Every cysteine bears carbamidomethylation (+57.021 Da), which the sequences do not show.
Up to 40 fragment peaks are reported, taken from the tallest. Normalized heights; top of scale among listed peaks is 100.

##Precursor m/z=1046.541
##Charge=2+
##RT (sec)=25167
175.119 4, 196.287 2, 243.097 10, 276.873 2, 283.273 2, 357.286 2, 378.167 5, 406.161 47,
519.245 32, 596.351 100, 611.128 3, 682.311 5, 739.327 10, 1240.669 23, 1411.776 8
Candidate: [Acetyl]-AEYLYGLPFSVVDPPNLR, probability 90%
PTMs: acetylation on the N-terminus
Elemental formula: C99H146N22O28
Monoisotopic mass: 2091.0677 Da
Share of listed intensity explained: 92%
Cleavages seen: 8 of 17
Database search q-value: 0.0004
Measured neutral mass: 2091.067 Da
Residues whose order the peaks leave open: A1-E2, P8-D13, P14-L17
Fragment ions: 175.12: y1; 243.10: b2; 378.17: a3; 406.16: b3; 519.25: b4; 596.35: y5; 682.31: b5; 739.33: b6; 1240.67: y11

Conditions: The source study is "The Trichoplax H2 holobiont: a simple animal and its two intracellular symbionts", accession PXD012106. The sample is from Trichoplax sp. H2. Recorded for this sample: material: whole animals. The digestion used trypsin. Acquisition: HCD on Q Exactive.